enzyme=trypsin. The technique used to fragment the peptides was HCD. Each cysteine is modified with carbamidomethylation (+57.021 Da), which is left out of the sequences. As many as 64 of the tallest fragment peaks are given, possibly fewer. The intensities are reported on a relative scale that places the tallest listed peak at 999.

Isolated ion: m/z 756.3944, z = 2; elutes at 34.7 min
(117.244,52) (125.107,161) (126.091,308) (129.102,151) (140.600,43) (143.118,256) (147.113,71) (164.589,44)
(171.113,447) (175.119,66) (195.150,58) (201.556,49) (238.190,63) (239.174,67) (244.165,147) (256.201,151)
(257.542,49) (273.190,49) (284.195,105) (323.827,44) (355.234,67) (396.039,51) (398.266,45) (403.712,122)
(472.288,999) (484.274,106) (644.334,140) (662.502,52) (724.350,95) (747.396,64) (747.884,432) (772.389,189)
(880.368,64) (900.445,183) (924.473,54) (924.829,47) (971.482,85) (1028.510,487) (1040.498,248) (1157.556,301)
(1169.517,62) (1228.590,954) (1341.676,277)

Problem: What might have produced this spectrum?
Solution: (+42.01)-KIAEGAQQGDPLSR (99%)

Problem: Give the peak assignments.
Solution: 175.119 y1, 472.288 y4, 644.334 y6, 772.389 y7, 900.445 y8, 971.482 y9, 1028.510 y10, 1157.556 y11, 1228.590 y12, 1341.676 y13, 171.113 b1, 284.195 b2, 355.234 b3, 484.274 b4, 1040.498 b10, 143.118 a1, 256.201 a2, 747.396 parent-H2O^2, 747.884 parent-NH3^2